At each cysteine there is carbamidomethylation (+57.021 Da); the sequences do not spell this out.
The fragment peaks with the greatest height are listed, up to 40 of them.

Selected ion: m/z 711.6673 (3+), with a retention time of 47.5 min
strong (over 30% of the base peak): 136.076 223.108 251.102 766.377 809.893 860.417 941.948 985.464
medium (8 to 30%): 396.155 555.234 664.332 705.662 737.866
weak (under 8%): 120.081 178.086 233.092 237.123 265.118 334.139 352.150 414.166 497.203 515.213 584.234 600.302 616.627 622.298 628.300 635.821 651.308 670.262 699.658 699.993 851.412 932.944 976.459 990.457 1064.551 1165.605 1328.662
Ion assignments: F immonium 120.081 | Y immonium 136.076 | a2+ 223.108 | b2-H2O+ 233.092 | internal-YT-CO 237.123 | b2+ 251.102 | internal-YT 265.118 | internal-SYT-H2O 334.139 | internal-SYT 352.150 | b3-H2O+ 396.155 | b3+ 414.166 | b4-H2O+ 497.203 | b4+ 515.213 | y4+ 555.234 | b5-H2O+ 584.234 | y9++ 600.302 | y16+++ 628.300 | y10++ 635.821 | y11++ 664.332 | y5+ 670.262 | prec-H2O+++ 705.662 | y12++ 737.866 | y13++ 766.377 | y14++ 809.893 | y15-H2O++ 851.412 | y15++ 860.417 | y16-H2O++ 932.944 | y16++ 941.948 | y17-H2O++ 976.459 | y17++ 985.464
Candidate sequences:
1. YSYTSGFGAFRILDCGYR: 0.99
Modified residues: only the fixed ones | Calculated mass: 2131.9786 Da | Precursor error: +0.7 ppm | Cleavages seen: 11 of 17 | Observed mass: 2131.980 Da | Stretches of unproven order: F10-L13, C15-R18

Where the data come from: Recorded for this sample: run type: standard. The spectra were recorded with HCD fragmentation. Material: synthetic peptides.